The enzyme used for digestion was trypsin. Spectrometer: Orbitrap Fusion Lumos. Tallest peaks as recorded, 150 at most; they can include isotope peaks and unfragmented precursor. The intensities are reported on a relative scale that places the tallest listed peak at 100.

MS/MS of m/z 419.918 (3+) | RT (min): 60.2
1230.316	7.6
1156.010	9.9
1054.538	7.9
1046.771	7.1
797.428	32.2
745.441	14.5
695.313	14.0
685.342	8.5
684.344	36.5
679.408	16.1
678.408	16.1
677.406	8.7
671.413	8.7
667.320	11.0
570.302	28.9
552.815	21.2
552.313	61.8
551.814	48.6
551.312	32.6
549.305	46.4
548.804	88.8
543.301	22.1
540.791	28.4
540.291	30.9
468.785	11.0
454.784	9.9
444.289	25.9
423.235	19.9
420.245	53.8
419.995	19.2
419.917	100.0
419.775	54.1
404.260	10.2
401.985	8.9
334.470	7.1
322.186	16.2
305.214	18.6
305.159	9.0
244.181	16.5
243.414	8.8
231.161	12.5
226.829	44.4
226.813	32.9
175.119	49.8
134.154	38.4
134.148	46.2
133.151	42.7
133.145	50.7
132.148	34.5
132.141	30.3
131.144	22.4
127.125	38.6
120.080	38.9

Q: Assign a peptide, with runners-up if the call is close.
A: [+304.2071]-RINFTFR [99%]

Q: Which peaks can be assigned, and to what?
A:
m/z 419.917: precursor(3+)
m/z 133.145: reporter
m/z 175.119: y1
m/z 134.148: reporter
m/z 133.151: reporter
m/z 120.080: immonium F
m/z 127.125: reporter
m/z 134.154: reporter
m/z 684.344: y5
m/z 132.148: reporter
m/z 797.428: y6
m/z 132.141: reporter
m/z 570.302: y4
m/z 131.144: reporter
m/z 423.235: y3
m/z 305.214: cleaved tag
m/z 322.186: y2
m/z 231.161: b1(2+)
m/z 468.785: b5(2+)
m/z 667.320: y5-NH3
m/z 305.159: y2-NH3
m/z 671.413: b3-NH3
m/z 685.342: y5 M+1

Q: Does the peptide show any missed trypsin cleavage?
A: 1: after R1.

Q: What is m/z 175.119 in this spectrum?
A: The peak at m/z 175.119 belongs to y1, i.e. the last residue (R), charge 1+.

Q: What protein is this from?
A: Fe2OG dioxygenase domain-containing protein (Bd0719, Q6MPX0), residues 256 to 262.